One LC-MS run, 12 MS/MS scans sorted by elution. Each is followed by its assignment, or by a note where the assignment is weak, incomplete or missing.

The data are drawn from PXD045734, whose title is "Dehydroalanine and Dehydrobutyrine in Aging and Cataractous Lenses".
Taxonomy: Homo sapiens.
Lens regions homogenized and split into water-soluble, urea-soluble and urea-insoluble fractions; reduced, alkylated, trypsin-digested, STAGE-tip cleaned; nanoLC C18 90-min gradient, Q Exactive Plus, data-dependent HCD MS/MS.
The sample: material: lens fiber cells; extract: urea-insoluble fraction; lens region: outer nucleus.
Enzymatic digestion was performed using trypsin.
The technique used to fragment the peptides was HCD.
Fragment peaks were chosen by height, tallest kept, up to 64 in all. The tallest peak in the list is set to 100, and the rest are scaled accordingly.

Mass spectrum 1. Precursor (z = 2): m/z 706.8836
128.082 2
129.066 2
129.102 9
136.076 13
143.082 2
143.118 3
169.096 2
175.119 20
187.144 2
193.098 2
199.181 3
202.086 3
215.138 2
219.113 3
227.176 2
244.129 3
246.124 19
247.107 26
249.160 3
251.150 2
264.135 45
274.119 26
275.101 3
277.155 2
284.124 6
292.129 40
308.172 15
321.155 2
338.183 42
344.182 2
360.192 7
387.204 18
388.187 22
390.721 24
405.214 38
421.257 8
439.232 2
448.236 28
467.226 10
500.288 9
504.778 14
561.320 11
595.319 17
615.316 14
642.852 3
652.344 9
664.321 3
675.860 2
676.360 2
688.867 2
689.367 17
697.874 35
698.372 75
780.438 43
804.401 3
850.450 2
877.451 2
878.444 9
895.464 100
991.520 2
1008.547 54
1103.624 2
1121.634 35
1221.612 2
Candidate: QYLLDK[Carbamidomethyl]KEYR
ID confidence: 0.40
Other possibilities: QYLLDKK[Carbamidomethyl]EYR - 0.35; something unlisted - 0.25
What each peak is for the first candidate: 175.119: y1; 338.183: y2; 467.226: y3; 595.319: y4; 780.438: y5; 390.721: y5^2; 895.464: y6; 448.236: y6^2; 1008.547: y7; 504.778: y7^2; 1121.634: y8; 561.320: y8^2; 642.852: y9^2; 292.129: b2; 405.214: b3; 321.155: y2-NH3; 877.451: y6-H2O; 878.444: y6-NH3; 439.232: y6-H2O^2; 991.520: y7-NH3; 1103.624: y8-H2O; 274.119: b2-H2O; 275.101: b2-NH3; 387.204: b3-H2O; 388.187: b3-NH3; 500.288: b4-H2O; 615.316: b5-H2O; 1221.612: b9-NH3; 264.135: a2; 697.874: parent-H2O^2; 698.372: parent-NH3^2; 199.181: LL-CO internal; 227.176: LL internal; 249.160: YL-CO internal; 277.155: YL internal; 136.076: Imm-Y

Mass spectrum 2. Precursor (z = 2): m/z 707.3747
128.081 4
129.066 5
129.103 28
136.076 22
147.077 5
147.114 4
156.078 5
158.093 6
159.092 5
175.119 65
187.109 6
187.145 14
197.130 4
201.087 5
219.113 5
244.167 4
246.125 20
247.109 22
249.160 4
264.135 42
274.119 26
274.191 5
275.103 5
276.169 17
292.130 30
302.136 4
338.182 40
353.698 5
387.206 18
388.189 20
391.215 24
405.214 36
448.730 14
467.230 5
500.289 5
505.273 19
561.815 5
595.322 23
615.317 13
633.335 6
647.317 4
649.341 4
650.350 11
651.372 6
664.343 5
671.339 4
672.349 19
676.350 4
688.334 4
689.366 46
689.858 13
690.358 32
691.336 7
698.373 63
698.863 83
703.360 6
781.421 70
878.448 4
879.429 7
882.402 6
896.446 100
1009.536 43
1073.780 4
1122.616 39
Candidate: QYLLDK[Carboxymethyl]KEYR
ID confidence: 0.75
Other possibilities: something unlisted - 0.25
What each peak is: 175.119: y1; 338.182: y2; 467.230: y3; 595.322: y4; 781.421: y5; 391.215: y5^2; 896.446: y6; 448.730: y6^2; 1009.536: y7; 505.273: y7^2; 1122.616: y8; 561.815: y8^2; 292.130: b2; 405.214: b3; 633.335: b5; 158.093: y1-NH3; 878.448: y6-H2O; 879.429: y6-NH3; 274.119: b2-H2O; 275.103: b2-NH3; 387.206: b3-H2O; 388.189: b3-NH3; 500.289: b4-H2O; 615.317: b5-H2O; 264.135: a2; 698.373: parent-H2O^2; 698.863: parent-NH3^2; 302.136: DK[Carboxymethyl] internal; 136.076: Imm-Y

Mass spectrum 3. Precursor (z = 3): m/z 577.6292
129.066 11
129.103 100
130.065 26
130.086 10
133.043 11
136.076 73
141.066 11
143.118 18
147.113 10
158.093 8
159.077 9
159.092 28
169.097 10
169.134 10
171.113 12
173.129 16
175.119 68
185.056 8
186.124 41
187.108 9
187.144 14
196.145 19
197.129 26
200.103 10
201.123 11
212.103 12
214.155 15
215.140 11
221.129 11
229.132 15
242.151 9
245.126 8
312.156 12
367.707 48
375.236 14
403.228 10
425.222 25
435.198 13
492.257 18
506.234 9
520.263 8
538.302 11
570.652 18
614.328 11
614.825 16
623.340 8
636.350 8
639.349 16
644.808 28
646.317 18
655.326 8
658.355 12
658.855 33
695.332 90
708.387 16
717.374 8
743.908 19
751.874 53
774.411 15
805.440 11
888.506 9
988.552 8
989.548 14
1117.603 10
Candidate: GK[Carbamyl]ITFYEDRAFQGR
ID confidence: 0.30
Other possibilities: [Carbamyl]-GKITFYEDRAFQGR - 0.05; something unlisted - 0.65
What each peak is for the first candidate: 175.119: y1; 367.707: y6^2; 425.222: y7^2; 644.808: y10^2; 695.332: y11^2; 751.874: y12^2; 229.132: b2; 158.093: y1-NH3; 717.374: y6-NH3; 212.103: b2-NH3; 136.076: Imm-Y

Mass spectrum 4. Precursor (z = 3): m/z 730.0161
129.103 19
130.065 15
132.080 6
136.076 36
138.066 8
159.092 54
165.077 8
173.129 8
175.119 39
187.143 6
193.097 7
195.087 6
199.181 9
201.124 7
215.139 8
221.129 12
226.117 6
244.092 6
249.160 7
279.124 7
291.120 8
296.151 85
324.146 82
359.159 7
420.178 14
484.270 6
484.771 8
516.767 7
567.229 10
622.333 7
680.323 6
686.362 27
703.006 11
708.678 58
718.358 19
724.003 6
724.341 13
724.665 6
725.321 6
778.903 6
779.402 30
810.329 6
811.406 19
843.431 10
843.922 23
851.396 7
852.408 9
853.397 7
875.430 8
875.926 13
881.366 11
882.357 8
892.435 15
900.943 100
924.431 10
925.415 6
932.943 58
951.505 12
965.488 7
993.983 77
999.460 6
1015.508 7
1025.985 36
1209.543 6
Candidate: HWNEWGAFQPQ[Deamidated]M[Oxidation]QSLRR
ID confidence: 0.50
Other possibilities: HWNEWGAFQPQM[Oxidation]Q[Deamidated]SLRR - 0.45
What each peak is for the first candidate: 175.119: y1; 516.767: y8^2; 718.358: y12^2; 811.406: y13^2; 875.926: y14^2; 932.943: y15^2; 1025.985: y16^2; 324.146: b2; 567.229: b4; 810.329: b6; 881.366: b7; 1015.508: y8-NH3; 484.771: y8-CH4SO^2; 686.362: y12-CH4SO^2; 779.402: y13-CH4SO^2; 843.922: y14-CH4SO^2; 900.943: y15-CH4SO^2; 924.431: y15-NH3^2; 993.983: y16-CH4SO^2; 420.178: b3-H2O; 296.151: a2; 708.678: parent-CH4SO^3; 724.003: parent-H2O^3; 724.341: parent-NH3^3; 173.129: SL-CO internal; 201.124: SL internal; 226.117: QP internal; 244.092: NE internal; 159.092: Imm-W

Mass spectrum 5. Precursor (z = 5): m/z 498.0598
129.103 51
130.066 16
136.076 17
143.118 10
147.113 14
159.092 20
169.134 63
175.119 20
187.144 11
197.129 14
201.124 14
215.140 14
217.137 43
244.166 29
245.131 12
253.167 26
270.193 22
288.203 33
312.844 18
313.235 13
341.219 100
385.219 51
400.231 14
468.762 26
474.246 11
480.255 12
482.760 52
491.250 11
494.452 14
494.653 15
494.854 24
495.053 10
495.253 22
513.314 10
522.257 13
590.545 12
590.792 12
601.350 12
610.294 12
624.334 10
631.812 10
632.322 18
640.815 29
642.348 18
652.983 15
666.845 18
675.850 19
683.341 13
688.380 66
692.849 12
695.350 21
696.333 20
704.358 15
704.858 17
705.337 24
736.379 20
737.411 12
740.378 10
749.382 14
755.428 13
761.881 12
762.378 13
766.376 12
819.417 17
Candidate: unidentified

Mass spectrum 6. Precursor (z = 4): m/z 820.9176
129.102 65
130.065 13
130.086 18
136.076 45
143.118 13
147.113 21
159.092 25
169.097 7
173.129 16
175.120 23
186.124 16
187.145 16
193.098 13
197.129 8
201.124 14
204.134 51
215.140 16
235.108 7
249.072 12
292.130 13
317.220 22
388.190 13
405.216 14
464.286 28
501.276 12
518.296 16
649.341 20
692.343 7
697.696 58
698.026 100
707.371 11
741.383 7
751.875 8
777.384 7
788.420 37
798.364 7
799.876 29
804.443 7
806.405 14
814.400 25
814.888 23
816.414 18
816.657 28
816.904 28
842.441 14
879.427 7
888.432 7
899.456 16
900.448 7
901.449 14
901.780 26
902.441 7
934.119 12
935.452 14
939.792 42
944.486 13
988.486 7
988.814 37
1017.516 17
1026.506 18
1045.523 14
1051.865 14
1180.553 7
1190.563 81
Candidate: LTSFRPAAC[Carbamidomethyl]AN[Deamidated]HRDSRLTIFEQENFLGK isolated at M+1
ID confidence: 0.85
Other possibilities: something unlisted - 0.15
What each peak is: 147.113: y1; 204.134: y2; 317.220: y3; 464.286: y4; 707.371: y6; 1045.523: y17^2; 944.486: y24^3; 215.140: b2; 1190.563: b11; 799.876: b14^2; 901.449: b23^3; 988.486: b25^3; 129.102: y1-H2O; 130.086: y1-NH3; 186.124: y2-H2O; 197.129: b2-H2O; 187.145: a2; 816.414: parent-NH3^4; 901.780: b23^3 iso1; 988.814: b25^3 iso1

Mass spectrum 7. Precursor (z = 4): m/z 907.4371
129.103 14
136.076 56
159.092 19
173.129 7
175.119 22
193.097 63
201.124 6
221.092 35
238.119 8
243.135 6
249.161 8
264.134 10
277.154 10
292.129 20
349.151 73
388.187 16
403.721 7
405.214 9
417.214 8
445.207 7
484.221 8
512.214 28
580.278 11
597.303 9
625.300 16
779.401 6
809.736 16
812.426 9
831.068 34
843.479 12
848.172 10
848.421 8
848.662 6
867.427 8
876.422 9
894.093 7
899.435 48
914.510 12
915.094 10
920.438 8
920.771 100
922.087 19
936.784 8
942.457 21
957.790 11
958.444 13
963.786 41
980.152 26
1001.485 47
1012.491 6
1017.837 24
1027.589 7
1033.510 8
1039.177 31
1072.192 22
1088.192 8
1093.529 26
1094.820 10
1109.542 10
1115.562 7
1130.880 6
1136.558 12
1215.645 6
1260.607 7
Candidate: GYQYLLEPGDFRHWNEWGAFQPQM[Oxidation]QSLRR isolated at M+1
ID confidence: 0.45
Other possibilities: GYQYLLEPGDFRHWNEWGAFQPQ[Deamidated]M[Oxidation]QSLRR - 0.10; GYQYLLEPGDFRHWN[Deamidated]EWGAFQPQM[Oxidation]QSLRR - 0.10; GYQYLLEP[Oxidation]GDFRHWNEWGAFQPQ[Deamidated]MQSLRR - 0.10; something unlisted - 0.25
What each peak is for the first candidate: 175.119: y1; 403.721: y6^2; 920.438: y22^3; 221.092: b2; 349.151: b3; 512.214: b4; 625.300: b5; 867.427: b7; 193.097: a2; 484.221: a4; 597.303: a5; 405.214: QYL internal; 136.076: Imm-Y; 159.092: Imm-W; 920.771: y22^3 iso1

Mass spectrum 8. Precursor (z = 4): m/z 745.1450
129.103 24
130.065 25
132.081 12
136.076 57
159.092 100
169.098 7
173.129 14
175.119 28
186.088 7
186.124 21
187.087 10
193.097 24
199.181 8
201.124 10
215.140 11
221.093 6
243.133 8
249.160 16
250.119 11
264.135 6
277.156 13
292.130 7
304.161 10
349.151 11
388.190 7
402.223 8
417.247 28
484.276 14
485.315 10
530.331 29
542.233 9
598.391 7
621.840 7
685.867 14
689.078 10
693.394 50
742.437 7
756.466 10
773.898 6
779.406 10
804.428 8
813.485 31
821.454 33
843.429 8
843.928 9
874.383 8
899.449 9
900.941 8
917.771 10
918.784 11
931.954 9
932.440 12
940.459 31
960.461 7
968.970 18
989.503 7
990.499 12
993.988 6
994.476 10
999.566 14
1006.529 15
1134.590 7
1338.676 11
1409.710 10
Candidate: SLK[Carbamidomethyl]VLSGAWVGFEHAGFQGQQYILER
ID confidence: 0.55
Other possibilities: [Carbamidomethyl]-SLKVLSGAWVGFEHAGFQGQQYILER - 0.20; something unlisted - 0.25
What each peak is for the first candidate: 175.119: y1; 304.161: y2; 417.247: y3; 530.331: y4; 693.394: y5; 821.454: y6; 1006.529: y8; 1134.590: y9; 1338.676: y11; 1409.710: y12; 773.898: y13^2; 940.459: y16^2; 201.124: b2; 485.315: b4; 598.391: b5; 742.437: b7; 813.485: b8; 999.566: b9; 804.428: y6-NH3; 402.223: y6-H2O^2; 989.503: y8-NH3; 931.954: y16-NH3^2; 173.129: a2; 186.088: QG internal; 215.140: LE-CO internal; 243.133: LE internal; 249.160: YI-CO internal; 264.135: QY-CO internal; 277.156: YI internal; 292.130: QY internal; 136.076: Imm-Y; 159.092: Imm-W

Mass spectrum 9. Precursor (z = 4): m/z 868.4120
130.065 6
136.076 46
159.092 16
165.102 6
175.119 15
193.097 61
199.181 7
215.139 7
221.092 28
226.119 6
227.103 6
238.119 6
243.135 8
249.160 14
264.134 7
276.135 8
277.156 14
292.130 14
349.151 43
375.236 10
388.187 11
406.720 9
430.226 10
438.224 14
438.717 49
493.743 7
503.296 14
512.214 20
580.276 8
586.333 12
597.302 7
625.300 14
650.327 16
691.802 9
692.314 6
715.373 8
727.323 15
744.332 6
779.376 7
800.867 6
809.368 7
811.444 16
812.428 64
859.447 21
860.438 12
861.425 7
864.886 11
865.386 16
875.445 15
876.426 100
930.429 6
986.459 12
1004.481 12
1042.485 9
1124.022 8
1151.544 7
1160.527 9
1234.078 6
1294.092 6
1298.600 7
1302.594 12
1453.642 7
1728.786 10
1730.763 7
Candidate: GYQYLLEPGDFRHWNEWGAFQPQ[Deamidated]M[Oxidation]QSLR
ID confidence: 0.80
Other possibilities: GYQYLLEPGDFRHWNEWGAFQ[Deamidated]PQM[Oxidation]QSLR - 0.05
What each peak is for the first candidate: 175.119: y1; 375.236: y3; 503.296: y4; 650.327: y5; 779.376: y6; 876.426: y7; 438.717: y7^2; 1004.481: y8; 1151.544: y9; 1302.594: y21^2; 221.092: b2; 349.151: b3; 512.214: b4; 625.300: b5; 1160.527: b19^2; 1234.078: b20^2; 586.333: y5-CH4SO; 715.373: y6-CH4SO; 812.428: y7-CH4SO; 406.720: y7-CH4SO^2; 493.743: y8-H2O^2; 1294.092: y21-NH3^2; 930.429: b15-NH3^2; 193.097: a2; 597.302: a5; 215.139: LE-CO internal; 226.119: QP internal; 227.103: EP internal; 243.135: LE internal; 249.160: YL-CO internal; 264.134: YQ-CO internal; 276.135: FQ internal; 277.156: YL internal; 292.130: YQ internal; 136.076: Imm-Y; 159.092: Imm-W

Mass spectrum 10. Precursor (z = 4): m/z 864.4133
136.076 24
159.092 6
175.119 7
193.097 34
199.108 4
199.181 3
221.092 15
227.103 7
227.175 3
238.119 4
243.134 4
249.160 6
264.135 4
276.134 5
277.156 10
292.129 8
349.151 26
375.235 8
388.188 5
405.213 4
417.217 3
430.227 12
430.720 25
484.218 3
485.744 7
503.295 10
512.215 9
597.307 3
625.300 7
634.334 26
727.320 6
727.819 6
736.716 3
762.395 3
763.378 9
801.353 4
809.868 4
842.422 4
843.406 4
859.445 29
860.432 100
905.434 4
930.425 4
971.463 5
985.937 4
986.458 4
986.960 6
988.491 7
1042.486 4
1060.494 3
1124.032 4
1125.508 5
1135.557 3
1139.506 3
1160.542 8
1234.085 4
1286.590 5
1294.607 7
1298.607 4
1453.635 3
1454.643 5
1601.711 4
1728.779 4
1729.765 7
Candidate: GYQYLLEPGDFRHWNEWGAFQPQ[Deamidated]MQSLR
ID confidence: 0.85
Other possibilities: something unlisted - 0.15
What each peak is: 175.119: y1; 375.235: y3; 503.295: y4; 634.334: y5; 763.378: y6; 860.432: y7; 430.720: y7^2; 988.491: y8; 1135.557: y9; 1294.607: y21^2; 221.092: b2; 349.151: b3; 512.215: b4; 625.300: b5; 1160.542: b19^2; 842.422: y7-H2O; 843.406: y7-NH3; 971.463: y8-NH3; 485.744: y8-H2O^2; 930.425: b15-NH3^2; 193.097: a2; 484.218: a4; 597.307: a5; 199.108: EP-CO internal; 199.181: LL-CO internal; 227.103: EP internal; 227.175: LL internal; 243.134: LE internal; 249.160: YL-CO internal; 264.135: YQ-CO internal; 276.134: FQ internal; 277.156: YL internal; 292.129: YQ internal; 405.213: QYL internal; 136.076: Imm-Y; 159.092: Imm-W

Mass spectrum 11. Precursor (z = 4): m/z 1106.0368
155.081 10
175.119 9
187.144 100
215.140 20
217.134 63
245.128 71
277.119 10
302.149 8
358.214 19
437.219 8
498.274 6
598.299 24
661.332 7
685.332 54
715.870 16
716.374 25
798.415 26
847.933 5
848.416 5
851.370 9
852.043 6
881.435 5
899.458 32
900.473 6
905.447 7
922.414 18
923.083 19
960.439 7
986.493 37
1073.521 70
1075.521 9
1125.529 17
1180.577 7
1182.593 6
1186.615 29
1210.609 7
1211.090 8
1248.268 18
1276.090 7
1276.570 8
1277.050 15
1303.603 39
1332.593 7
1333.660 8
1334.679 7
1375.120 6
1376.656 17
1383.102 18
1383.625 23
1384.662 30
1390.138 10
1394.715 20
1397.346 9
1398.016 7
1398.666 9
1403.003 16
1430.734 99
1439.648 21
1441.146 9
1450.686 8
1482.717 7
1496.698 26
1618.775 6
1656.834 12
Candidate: TLGPFYPSRLFDQFFGEGLFEYDLLPFLSSTISPYYR with a calcium ion in place of two protons (+37.947 Da); the site is not settled
ID confidence: 0.40
Other possibilities: something unlisted - 0.60
What each peak is: 175.119: y1; 598.299: y4; 685.332: y5; 798.415: y6; 899.458: y7; 986.493: y8; 1073.521: y9; 1186.615: y10; 1430.734: y12; 715.870: y12^2; 905.447: y15^2; 1376.656: y23^2; 1248.268: y31^3; 1403.003: y35^3; 215.140: b2; 1394.715: b12; 1383.102: b23^2; 1439.648: b24^2; 498.274: b5-H2O; 661.332: b6-H2O; 187.144: a2; 155.081: GP internal; 217.134: PF-CO internal; 245.128: PF internal; 277.119: FE internal; 302.149: GPF internal; 358.214: LPF internal; 716.374: PSRLFD internal

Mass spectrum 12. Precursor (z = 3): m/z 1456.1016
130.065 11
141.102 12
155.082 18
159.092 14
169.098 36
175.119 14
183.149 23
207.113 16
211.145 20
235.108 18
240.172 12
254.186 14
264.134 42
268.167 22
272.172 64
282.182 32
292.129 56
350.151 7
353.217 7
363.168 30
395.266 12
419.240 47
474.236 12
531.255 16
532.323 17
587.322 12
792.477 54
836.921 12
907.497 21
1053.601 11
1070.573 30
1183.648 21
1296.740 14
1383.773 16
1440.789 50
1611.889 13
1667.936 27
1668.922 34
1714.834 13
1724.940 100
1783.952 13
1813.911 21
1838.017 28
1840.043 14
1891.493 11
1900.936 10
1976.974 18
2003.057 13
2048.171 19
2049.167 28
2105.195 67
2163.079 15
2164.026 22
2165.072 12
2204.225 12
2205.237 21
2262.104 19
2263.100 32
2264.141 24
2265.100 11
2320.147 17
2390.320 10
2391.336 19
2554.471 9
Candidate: SFAPAILTGNFTNH[Carbamidomethyl]WVYWVGPIIGGGLGSLLYDFLLFPR
ID confidence: 0.40
Other possibilities: [Carbamidomethyl]-SFAPAILTGNFTNHWVYWVGPIIGGGLGSLLYDFLLFPR - 0.10; something unlisted - 0.50
What each peak is for the first candidate: 175.119: y1; 272.172: y2; 419.240: y3; 532.323: y4; 792.477: y6; 907.497: y7; 1070.573: y8; 1183.648: y9; 1296.740: y10; 1383.773: y11; 1440.789: y12; 1667.936: y15; 1724.940: y16; 1838.017: y17; 2048.171: y19; 2105.195: y20; 2204.225: y21; 2390.320: y22; 235.108: b2; 474.236: b5; 587.322: b6; 1714.834: b15; 1813.911: b16; 1976.974: b17; 2163.079: b18; 2262.104: b19; 207.113: a2; 141.102: AP-CO internal; 155.082: GP internal; 169.098: AP internal; 183.149: PI-CO internal; 211.145: PI internal; 268.167: GPI internal; 282.182: PAI internal; 350.151: YW internal; 353.217: APAI internal; 363.168: NFT internal; 395.266: PAIL internal; 159.092: Imm-W; 2049.167: y19 iso1; 2205.237: y21 iso1; 2263.100: b19 iso1; 2391.336: y22 iso1